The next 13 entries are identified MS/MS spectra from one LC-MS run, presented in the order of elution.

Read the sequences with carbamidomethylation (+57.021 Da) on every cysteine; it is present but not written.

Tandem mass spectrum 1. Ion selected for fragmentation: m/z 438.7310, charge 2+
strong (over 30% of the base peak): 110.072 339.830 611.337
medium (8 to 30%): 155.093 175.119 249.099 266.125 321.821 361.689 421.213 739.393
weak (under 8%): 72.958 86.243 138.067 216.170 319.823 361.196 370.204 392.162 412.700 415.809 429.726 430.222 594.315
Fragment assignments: 175.119 y1, 611.337 y6, 739.393 y7, 370.204 y7(2+), 266.125 b2, 594.315 y6-NH3, 361.689 y7-NH3(2+), 249.099 b2-NH3, 429.726 p-H2O(2+), 430.222 p-NH3(2+), 110.072 imm H
Suggested sequence: HQGGGHKR - 0.90
Chemical formula: C35H57N17O10; Stretches of unproven order: G3-K7

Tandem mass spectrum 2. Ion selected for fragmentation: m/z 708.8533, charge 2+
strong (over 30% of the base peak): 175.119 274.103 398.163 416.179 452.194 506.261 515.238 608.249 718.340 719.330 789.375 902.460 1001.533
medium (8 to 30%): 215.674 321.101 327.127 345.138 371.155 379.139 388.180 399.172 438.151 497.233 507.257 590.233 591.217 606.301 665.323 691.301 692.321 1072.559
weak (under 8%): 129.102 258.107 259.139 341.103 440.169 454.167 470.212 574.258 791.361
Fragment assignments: 175.119 y1, 506.261 y4, 718.340 y6, 789.375 y7, 902.460 y8, 1001.533 y9, 1072.559 y10, 274.103 b3, 345.138 b4, 416.179 b5, 515.238 b6, 327.127 b4-H2O, 398.163 b5-H2O, 497.233 b6-H2O, 388.180 a5, 258.107 int(DAA)
Suggested sequence: TGDAAVIAPDGHHR - 0.99
Chemical formula: C59H93N21O20; Stretches of unproven order: T1-D3, P9-D10, G11-H13

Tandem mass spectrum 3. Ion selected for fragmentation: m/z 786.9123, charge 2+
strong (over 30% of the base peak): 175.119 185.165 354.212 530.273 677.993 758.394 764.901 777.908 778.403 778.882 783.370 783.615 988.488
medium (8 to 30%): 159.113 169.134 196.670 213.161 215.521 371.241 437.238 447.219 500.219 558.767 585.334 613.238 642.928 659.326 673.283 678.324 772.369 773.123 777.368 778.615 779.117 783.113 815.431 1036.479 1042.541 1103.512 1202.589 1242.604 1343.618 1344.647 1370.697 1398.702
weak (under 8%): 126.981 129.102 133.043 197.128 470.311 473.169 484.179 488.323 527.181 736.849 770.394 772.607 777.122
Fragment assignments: 175.119 y1, 371.241 y3, 659.326 y6, 758.394 y7, 988.488 y9, 1103.512 y10, 213.161 b2, 470.311 b4, 585.334 b5, 815.431 b7, 1042.541 b10, 1202.589 b11, 1398.702 b13, 354.212 y3-NH3, 1242.604 y11-NH3, 1343.618 y12-NH3, 185.165 a2, 777.908 p-H2O(2+), 778.403 p-NH3(2+), 169.134 int(PV-CO), 197.128 int(PV), 133.043 imm C(cam)
Suggested sequence: IVTRDTEVAGCPVR - 0.99
Chemical formula: C65H113N21O22S; Stretches of unproven order: I1-V2, T3-R4, T6-E7, A9-G10, P12-V13

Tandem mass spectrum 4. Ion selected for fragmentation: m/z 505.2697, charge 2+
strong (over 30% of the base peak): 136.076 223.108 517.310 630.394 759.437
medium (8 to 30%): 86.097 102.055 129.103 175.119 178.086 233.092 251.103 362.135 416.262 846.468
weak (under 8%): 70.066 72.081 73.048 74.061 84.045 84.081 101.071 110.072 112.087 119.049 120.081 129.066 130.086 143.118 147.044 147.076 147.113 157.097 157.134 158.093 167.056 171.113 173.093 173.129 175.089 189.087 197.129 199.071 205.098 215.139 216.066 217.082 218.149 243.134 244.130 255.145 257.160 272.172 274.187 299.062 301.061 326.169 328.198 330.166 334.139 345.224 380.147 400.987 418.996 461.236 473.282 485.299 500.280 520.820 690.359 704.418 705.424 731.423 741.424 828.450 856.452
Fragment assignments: 175.119 y1, 274.187 y2, 345.224 y3, 416.262 y4, 517.310 y5, 630.394 y6, 759.437 y7, 846.468 y8, 251.103 b2, 380.147 b3, 158.093 y1-NH3, 257.160 y2-NH3, 328.198 y3-NH3, 500.280 y5-NH3, 741.424 y7-H2O, 828.450 y8-H2O, 233.092 b2-H2O, 362.135 b3-H2O, 223.108 a2, 143.118 int(AV-CO), 171.113 int(AV), 173.093 int(TA), 189.087 int(SE-CO), 197.129 int(IT-H2O), 199.071 int(SE-H2O), 215.139 int(IT), 217.082 int(SE), 243.134 int(EI), 244.130 int(TAA), 330.166 int(SEI), 72.081 imm V, 74.061 imm T, 84.045 imm E-H2O, 86.097 imm L/I, 102.055 imm E, 112.087 imm R-NH3, 136.076 imm Y
Suggested sequence: YSEITAAVR - 0.99
Chemical formula: C44H72N12O15; Stretches of unproven order: none

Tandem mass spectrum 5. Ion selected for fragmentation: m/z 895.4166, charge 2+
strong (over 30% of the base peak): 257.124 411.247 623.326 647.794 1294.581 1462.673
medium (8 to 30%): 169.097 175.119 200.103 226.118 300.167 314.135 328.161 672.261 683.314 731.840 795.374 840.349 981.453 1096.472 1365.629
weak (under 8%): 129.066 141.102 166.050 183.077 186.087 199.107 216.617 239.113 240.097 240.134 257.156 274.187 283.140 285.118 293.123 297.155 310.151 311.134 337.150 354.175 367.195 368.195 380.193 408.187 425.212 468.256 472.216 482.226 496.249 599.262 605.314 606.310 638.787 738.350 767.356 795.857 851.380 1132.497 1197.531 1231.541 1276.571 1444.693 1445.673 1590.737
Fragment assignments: 175.119 y1, 274.187 y2, 411.247 y3, 623.326 y5, 738.350 y6, 795.374 y7, 981.453 y8, 1096.472 y9, 1197.531 y10, 599.262 y10(2+), 1294.581 y11, 647.794 y11(2+), 1365.629 y12, 683.314 y12(2+), 1462.673 y13, 731.840 y13(2+), 767.356 y14(2+), 1590.737 y15, 200.103 b2, 257.124 b3, 328.161 b4, 425.212 b5, 496.249 b6, 605.314 y5-H2O, 482.226 y8-H2O(2+), 1276.571 y11-H2O, 638.787 y11-H2O(2+), 851.380 y16-NH3(2+), 183.077 b2-NH3, 239.113 b3-H2O, 240.097 b3-NH3, 310.151 b4-H2O, 311.134 b4-NH3, 408.187 b5-NH3, 300.167 a4, 468.256 a6, 129.066 int(GA), 141.102 int(AP-CO), 169.097 int(AP), 186.087 int(QG), 199.107 int(PT), 226.118 int(GAP), 240.134 int(APA), 297.155 int(GAPA), 314.135 int(PTD), 354.175 int(QGAP), 367.195 int(PAPT), 672.261 int(PTDWGD)
Suggested sequence: AQGAPAPTDWGDPDHVR - 0.99
Chemical formula: C77H112N24O26; Stretches of unproven order: A1-Q2, P13-D14

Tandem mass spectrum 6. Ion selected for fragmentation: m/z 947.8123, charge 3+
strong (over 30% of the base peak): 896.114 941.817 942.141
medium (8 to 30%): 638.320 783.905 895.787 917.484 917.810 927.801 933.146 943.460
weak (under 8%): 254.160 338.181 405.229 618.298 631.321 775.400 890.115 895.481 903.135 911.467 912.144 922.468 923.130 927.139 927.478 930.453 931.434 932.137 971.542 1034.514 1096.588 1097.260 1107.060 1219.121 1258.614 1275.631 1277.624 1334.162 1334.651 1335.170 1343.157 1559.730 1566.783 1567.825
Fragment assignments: 405.229 y3, 631.321 y5, 1275.631 y10, 638.320 y10(2+), 1034.514 y18(2+), 1343.157 y23(2+), 254.160 b2, 618.298 b5, 1566.783 b14, 783.905 b14(2+), 1219.121 b21(2+), 1334.162 b23(2+), 1258.614 y10-NH3, 1334.651 y23-NH3(2+), 775.400 b14-NH3(2+), 895.481 b16-H2O(2+), 941.817 p-H2O(3+), 942.141 p-NH3(3+)
Suggested sequence: RPSYNRPTAPLTPDQLSCRPEVMR - 0.90
Chemical formula: C120H197N39O37S2; Stretches of unproven order: S3-N5, P7-D14, Q15-R19, P20-E21, V22-M23

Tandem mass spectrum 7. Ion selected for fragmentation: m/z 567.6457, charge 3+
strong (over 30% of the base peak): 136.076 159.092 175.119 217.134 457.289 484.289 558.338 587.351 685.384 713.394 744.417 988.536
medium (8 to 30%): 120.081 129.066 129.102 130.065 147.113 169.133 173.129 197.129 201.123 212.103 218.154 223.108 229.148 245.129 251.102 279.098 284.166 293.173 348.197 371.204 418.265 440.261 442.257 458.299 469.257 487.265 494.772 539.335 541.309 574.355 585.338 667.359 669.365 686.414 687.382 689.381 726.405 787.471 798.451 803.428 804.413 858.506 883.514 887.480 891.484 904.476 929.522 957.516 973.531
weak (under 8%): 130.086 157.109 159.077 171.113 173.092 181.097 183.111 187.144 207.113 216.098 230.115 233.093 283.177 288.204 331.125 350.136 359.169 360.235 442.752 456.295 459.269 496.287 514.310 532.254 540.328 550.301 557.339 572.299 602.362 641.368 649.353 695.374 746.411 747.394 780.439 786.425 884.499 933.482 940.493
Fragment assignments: 175.119 y1, 360.235 y3, 457.289 y4, 229.148 y4(2+), 558.338 y5, 744.417 y6, 891.484 y7, 988.536 y8, 494.772 y8(2+), 371.204 b3, 484.289 b4, 585.338 b5, 293.173 b5(2+), 713.394 b6, 957.516 b8, 572.299 b9(2+), 157.109 y1-H2O, 440.261 y4-NH3, 540.328 y5-H2O, 541.309 y5-NH3, 726.405 y6-H2O, 284.166 b5-H2O(2+), 348.197 b6-H2O(2+), 940.493 b8-NH3, 456.295 a4, 557.339 a5, 929.522 a8, 212.103 int(TQ-H2O), 217.134 int(PF-CO), 230.115 int(TQ), 245.129 int(PF), 283.177 int(PGK), 532.254 int(PFWT), 120.081 imm F, 159.092 imm W
Suggested sequence: RDVLTQPFWTPGKR - 0.99
Chemical formula: C78H121N23O20; Stretches of unproven order: R1-V3, G12-K13

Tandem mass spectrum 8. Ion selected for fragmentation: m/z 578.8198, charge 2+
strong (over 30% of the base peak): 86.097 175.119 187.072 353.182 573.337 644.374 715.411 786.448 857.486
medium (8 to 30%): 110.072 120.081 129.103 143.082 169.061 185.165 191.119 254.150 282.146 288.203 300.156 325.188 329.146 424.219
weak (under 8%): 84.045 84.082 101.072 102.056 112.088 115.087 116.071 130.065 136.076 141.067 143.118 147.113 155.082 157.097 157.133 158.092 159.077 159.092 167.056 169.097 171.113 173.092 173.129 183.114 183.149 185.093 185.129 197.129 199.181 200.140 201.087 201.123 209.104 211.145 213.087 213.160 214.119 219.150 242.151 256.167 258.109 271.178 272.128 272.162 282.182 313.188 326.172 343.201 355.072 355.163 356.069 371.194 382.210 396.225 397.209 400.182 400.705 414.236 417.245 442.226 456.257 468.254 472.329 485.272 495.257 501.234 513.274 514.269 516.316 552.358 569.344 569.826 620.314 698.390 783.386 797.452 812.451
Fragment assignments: 175.119 y1, 288.203 y2, 417.245 y3, 516.316 y4, 573.337 y5, 644.374 y6, 715.411 y7, 786.448 y8, 857.486 y9, 187.072 b2, 300.156 b3, 371.194 b4, 442.226 b5, 158.092 y1-NH3, 271.178 y2-NH3, 698.390 y7-NH3, 169.061 b2-H2O, 282.146 b3-H2O, 353.182 b4-H2O, 424.219 b5-H2O, 495.257 b6-H2O, 102.056 a1, 159.077 a2, 272.162 a3, 343.201 a4, 414.236 a5, 115.087 int(AA-CO), 129.103 int(GV-CO), 143.082 int(AA), 143.118 int(GI-CO), 157.097 int(GV), 157.133 int(IA-CO), 171.113 int(GI), 185.129 int(IA), 214.119 int(AAA), 242.151 int(GIA), 256.167 int(IAA), 313.188 int(GIAA), 84.045 imm E-H2O, 86.097 imm L/I, 112.088 imm R-NH3
Suggested sequence: EGIAAAAGVELR - 0.99
Chemical formula: C49H85N15O17; Stretches of unproven order: E1-G2

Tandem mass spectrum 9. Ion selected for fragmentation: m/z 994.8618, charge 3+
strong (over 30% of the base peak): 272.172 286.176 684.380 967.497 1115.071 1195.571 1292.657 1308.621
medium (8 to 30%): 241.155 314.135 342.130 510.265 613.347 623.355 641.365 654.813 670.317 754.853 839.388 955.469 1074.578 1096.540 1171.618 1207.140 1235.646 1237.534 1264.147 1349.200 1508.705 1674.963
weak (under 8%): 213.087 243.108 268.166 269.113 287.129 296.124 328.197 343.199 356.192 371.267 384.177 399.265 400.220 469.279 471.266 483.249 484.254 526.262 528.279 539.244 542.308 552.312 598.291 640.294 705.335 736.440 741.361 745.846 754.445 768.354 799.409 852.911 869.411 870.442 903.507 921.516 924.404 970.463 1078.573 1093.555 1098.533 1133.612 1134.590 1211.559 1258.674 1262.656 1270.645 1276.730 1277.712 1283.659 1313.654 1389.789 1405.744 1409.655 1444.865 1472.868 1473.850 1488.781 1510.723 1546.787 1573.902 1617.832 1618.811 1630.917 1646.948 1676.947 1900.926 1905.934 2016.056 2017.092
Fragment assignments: 272.172 y2, 471.266 y4, 542.308 y5, 613.347 y6, 684.380 y7, 799.409 y8, 870.442 y9, 967.497 y10, 484.254 y10(2+), 1096.540 y11, 1211.559 y12, 1308.621 y13, 654.813 y13(2+), 1409.655 y14, 705.335 y14(2+), 1510.723 y15, 1115.071 y22(2+), 1171.618 y23(2+), 1207.140 y24(2+), 1235.646 y25(2+), 1264.147 y26(2+), 1292.657 y27(2+), 1349.200 y28(2+), 1405.744 y29(2+), 286.176 b3, 399.265 b4, 641.365 b8, 754.445 b9, 1276.730 b14, 1472.868 b16, 1573.902 b17, 1674.963 b18, 2016.056 b21, 268.166 b3-H2O, 552.312 b7-H2O, 623.355 b8-H2O, 736.440 b9-H2O, 1283.659 b28-NH3(2+), 371.267 a4, 1444.865 a16, 213.087 int(PD), 243.108 int(GGGA), 296.124 int(TPD-H2O), 314.135 int(TPD), 342.130 int(PDE)
Suggested sequence: TALIGGGALPARPTPVTTPDEPADAAAAQPR - 0.99
Chemical formula: C129H212N38O43; Stretches of unproven order: T1-A2, P10-T14, P15-V16, A28-Q29, P30-R31

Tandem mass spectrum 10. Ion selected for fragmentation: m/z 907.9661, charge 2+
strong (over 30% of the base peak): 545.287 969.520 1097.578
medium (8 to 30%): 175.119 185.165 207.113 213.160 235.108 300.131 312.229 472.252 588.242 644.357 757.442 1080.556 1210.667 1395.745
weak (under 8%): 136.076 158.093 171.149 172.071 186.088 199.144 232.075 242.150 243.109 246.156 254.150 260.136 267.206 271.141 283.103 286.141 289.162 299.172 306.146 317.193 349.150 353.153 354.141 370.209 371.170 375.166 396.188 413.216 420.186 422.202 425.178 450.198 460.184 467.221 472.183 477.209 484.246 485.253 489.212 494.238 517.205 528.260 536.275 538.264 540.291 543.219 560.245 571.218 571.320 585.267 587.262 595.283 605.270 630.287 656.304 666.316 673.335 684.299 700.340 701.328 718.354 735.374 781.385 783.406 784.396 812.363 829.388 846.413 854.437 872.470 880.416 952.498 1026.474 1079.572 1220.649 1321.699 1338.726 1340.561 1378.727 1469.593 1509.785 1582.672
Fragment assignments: 175.119 y1, 246.156 y2, 317.193 y3, 545.287 y5, 644.357 y6, 757.442 y7, 872.470 y8, 969.520 y9, 1097.578 y10, 1210.667 y11, 1338.726 y12, 1395.745 y13, 1509.785 y14, 235.108 b2, 306.146 b3, 420.186 b4, 477.209 b5, 605.270 b6, 718.354 b7, 846.413 b8, 158.093 y1-NH3, 528.260 y5-NH3, 952.498 y9-NH3, 1079.572 y10-H2O, 1080.556 y10-NH3, 540.291 y10-H2O(2+), 1321.699 y12-NH3, 1378.727 y13-NH3, 460.184 b5-NH3, 587.262 b6-H2O, 588.242 b6-NH3, 700.340 b7-H2O, 701.328 b7-NH3, 829.388 b8-NH3, 207.113 a2, 172.071 int(NG), 185.165 int(LV-CO), 186.088 int(AN), 213.160 int(LV), 242.150 int(QI), 243.109 int(ANG), 299.172 int(GQI), 300.131 int(NGQ), 349.150 int(YAN), 370.209 int(QIQ), 371.170 int(ANGQ), 413.216 int(NGQI), 136.076 imm Y
Suggested sequence: AYANGQIQPDLVPMAAR - 0.99
Chemical formula: C79H127N23O24S; Stretches of unproven order: A1-Y2, P13-M14

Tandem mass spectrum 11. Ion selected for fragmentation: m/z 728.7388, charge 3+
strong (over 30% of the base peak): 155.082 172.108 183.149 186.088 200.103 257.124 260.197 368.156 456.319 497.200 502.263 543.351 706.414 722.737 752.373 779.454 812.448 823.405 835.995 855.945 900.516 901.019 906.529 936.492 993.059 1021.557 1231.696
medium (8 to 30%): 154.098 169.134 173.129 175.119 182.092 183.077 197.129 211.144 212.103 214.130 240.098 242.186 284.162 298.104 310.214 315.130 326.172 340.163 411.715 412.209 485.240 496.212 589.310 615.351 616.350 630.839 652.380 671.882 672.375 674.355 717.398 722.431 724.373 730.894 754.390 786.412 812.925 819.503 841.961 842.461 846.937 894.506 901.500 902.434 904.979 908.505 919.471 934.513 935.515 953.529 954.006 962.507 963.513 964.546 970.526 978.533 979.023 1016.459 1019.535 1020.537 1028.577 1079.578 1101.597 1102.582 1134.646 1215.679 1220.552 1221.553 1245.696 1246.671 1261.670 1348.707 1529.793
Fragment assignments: 260.197 y2, 456.319 y4, 543.351 y5, 706.414 y6, 819.503 y7, 906.529 y8, 1021.557 y9, 1134.646 y10, 1231.696 y11, 616.350 y11(2+), 779.454 y14(2+), 835.995 y15(2+), 900.516 y16(2+), 964.546 y17(2+), 993.059 y18(2+), 1028.577 y19(2+), 200.103 b2, 257.124 b3, 242.186 y2-H2O, 182.092 b2-H2O, 183.077 b2-NH3, 240.098 b3-NH3, 368.156 b4-NH3, 496.212 b5-H2O, 497.200 b5-NH3, 823.405 b8-NH3, 411.715 b8-H2O(2+), 412.209 b8-NH3(2+), 936.492 b9-NH3, 630.839 b12-H2O(2+), 674.355 b13-H2O(2+), 730.894 b14-H2O(2+), 812.925 b15-NH3(2+), 855.945 b16-H2O(2+), 954.006 b18-H2O(2+), 172.108 a2, 722.737 p-H2O(3+), 169.134 int(PV-CO), 183.149 int(IP-CO), 186.088 int(GQ), 197.129 int(PV), 211.144 int(IP), 214.130 int(GR), 284.162 int(SPV), 310.214 int(PVL), 315.130 int(GQE), 326.172 int(PID), 901.019 y16(2+) isotope
Suggested sequence: QAGQEIGRIPIDSIYSPVLK - 0.99
Chemical formula: C98H162N26O30; Stretches of unproven order: G7-I9, P17-V18, L19-K20

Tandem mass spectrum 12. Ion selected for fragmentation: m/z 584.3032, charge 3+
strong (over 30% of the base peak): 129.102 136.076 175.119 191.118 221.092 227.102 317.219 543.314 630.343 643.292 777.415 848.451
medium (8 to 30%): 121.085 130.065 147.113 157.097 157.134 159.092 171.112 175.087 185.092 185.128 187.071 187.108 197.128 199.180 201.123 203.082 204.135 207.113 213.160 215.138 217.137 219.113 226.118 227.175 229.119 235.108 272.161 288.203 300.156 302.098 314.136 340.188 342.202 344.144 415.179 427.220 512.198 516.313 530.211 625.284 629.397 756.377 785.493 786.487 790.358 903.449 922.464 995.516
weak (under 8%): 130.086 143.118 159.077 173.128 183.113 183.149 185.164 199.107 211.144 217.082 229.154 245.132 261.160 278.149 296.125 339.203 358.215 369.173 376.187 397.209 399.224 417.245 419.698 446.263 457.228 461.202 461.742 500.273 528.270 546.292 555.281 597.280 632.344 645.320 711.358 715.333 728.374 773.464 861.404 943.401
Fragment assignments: 147.113 y1, 204.135 y2, 317.219 y3, 446.263 y4, 543.314 y5, 272.161 y5(2+), 630.343 y6, 777.415 y7, 848.451 y8, 995.516 y9, 171.112 b2, 300.156 b3, 415.179 b4, 528.270 b5, 643.292 b6, 756.377 b7, 903.449 b8, 129.102 y1-H2O, 130.086 y1-NH3, 187.108 y2-NH3, 546.292 y10-NH3(2+), 625.284 b6-H2O, 143.118 a2, 500.273 a5, 302.098 int(GED), 340.188 int(PEI), 342.202 int(LDL), 344.144 int(DLD), 376.187 int(DLF), 397.209 int(PEIG), 427.220 int(SPEI), 457.228 int(DLDL), 461.202 int(FSPE)
Suggested sequence: IGEDLDLFAFSPEIGK - 0.99
Chemical formula: C81H123N17O26; Stretches of unproven order: I1-G2
Likely interfering peptide: TDPQLPPTLGVLVELR, charge 3, m/z 583.34; its peaks: 175.119 y1, 217.082 b2, 288.203 y2, 314.136 b3, 417.245 y3, 516.313 y4, 555.281 b5, 629.397 y5, 785.493 y7

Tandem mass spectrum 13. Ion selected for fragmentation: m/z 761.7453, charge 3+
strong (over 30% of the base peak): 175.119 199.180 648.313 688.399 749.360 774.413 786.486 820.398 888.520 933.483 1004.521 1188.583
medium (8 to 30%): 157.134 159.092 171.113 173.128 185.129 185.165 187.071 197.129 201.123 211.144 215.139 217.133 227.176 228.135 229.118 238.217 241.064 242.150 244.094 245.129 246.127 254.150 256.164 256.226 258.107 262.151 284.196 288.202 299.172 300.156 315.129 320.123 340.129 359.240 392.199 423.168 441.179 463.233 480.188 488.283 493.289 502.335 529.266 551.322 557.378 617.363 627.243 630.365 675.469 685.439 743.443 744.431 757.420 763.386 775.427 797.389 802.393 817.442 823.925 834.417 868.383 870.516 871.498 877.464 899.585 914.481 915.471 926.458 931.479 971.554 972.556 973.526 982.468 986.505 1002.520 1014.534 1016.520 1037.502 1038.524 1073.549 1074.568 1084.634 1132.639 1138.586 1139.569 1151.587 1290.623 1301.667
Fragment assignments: 175.119 y1, 288.202 y2, 359.240 y3, 488.283 y4, 648.313 y5, 749.360 y6, 820.398 y7, 933.483 y8, 1004.521 y9, 1151.587 y10, 187.071 b2, 300.156 b3, 775.427 b7, 888.520 b8, 493.289 b9(2+), 1132.639 b10, 802.393 y7-H2O, 915.471 y8-H2O, 986.505 y9-H2O, 757.420 b7-H2O, 870.516 b8-H2O, 871.498 b8-NH3, 256.164 int(ALA), 392.199 int(PFF), 463.233 int(PFFA)
Suggested sequence: EGLKLSFLPFFALATCEALR - 0.99
Chemical formula: C107H167N25O28S; Stretches of unproven order: E1-G2, K4-F7

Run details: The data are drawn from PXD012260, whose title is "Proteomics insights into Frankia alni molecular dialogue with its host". The sample is from Frankia alni ACN14a. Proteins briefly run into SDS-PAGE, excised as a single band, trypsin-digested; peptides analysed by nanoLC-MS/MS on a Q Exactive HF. Proteins were cut into peptides with trypsin.